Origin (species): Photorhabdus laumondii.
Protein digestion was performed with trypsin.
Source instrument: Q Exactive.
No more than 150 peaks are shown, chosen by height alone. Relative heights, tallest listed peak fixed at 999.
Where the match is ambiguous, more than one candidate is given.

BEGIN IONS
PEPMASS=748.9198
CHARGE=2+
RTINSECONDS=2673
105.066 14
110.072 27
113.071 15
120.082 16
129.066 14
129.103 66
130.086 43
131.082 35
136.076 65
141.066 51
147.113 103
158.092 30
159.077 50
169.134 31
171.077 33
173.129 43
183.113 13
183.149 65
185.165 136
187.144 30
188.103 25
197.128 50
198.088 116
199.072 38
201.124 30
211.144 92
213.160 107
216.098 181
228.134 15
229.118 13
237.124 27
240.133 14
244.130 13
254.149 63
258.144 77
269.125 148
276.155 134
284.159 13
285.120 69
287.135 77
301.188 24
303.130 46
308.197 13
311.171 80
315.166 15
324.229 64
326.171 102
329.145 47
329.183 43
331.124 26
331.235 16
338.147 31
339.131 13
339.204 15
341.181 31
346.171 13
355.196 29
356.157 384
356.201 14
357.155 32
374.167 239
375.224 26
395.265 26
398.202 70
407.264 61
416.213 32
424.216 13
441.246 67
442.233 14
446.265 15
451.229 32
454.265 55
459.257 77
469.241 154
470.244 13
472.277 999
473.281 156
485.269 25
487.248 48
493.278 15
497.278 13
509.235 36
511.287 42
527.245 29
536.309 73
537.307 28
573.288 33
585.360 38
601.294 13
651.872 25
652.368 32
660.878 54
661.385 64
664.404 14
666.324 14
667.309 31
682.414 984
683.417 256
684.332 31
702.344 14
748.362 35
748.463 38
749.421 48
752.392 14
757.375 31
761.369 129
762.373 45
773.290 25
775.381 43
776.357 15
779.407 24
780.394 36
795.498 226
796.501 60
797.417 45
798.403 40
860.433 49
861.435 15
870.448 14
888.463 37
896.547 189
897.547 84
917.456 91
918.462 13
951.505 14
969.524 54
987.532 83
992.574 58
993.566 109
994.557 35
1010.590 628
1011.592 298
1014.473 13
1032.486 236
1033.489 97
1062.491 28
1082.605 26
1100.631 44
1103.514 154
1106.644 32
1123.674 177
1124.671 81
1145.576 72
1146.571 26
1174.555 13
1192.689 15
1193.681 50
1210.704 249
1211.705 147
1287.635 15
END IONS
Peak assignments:
- y4, 472.277
- y6, 682.414
- y9, 1010.590
- b4-H2O, 356.157
- y9 13C, 1011.592
- y6 13C, 683.417
- y11, 1210.704
- b4, 374.167
- y7, 795.498
- y8, 896.547
- SQ internal, 216.098
- y10, 1123.674
- y4 13C, 473.281
- b5-H2O, 469.241
- b3-H2O, 269.125
- y11 13C, 1211.705
- y2, 276.155
- SQ-H2O internal, 198.088
- y9-NH3, 993.566
- y1, 147.113
- PVE internal, 326.171
- LP internal, 211.144
- y8 13C, 897.547
- y10 13C, 1124.671
- QSI-H2O internal, 311.171
- y2-H2O, 258.144
- b3, 287.135
- a5, 459.257
- PLPVE internal, 536.309
- SQS-H2O internal, 285.120
- y1-H2O, 129.103
- LP-CO internal, 183.149
- y12-H2O^2 13C, 661.385
- LPL internal, 324.229
- PLPV internal, 407.264
- y7 13C, 796.501
- y9-H2O, 992.574
- y4-H2O, 454.265
- y12-H2O^2, 660.878
- b2-H2O, 141.066
- b2, 159.077
- PV internal, 197.128
- y11-NH3, 1193.681
- b5, 487.248
- SQS internal, 303.130
- b8-H2O, 797.417
- y1-NH3, 130.086
- QSI internal, 329.183
- SI-CO internal, 173.129
- b8-NH3, 798.403
- y5, 585.360
- y9-NH3 13C, 994.557
- a2, 131.082
- SQSI internal, 416.213
- y10-NH3, 1106.644
- b4-H2O 13C, 357.155
- b7-H2O, 684.332
- PV-CO internal, 169.134
- SI internal, 201.124
- PLPVE internal 13C, 537.307
- y3, 375.224
- SQ-CO internal, 188.103
- SIN internal, 315.166
- IN internal, 228.134
- y11-H2O, 1192.689
- y6-H2O, 664.404
- b7, 702.344
- PLP internal, 308.197
- b6, 601.294
- SI-H2O internal, 183.113
- a4, 346.171
- VE internal, 229.118
- b5-H2O 13C, 470.244
Likeliest peptide: ASQSINTLPLPVEK - 0.99
Modified residues: none | Precursor mass error: +0.3 ppm | Intensity explained: 73% | Backbone bonds with an ion: 12 of 13 | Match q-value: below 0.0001 | Taxon: Photorhabdus laumondii | Neutral mass: 1495.825 Da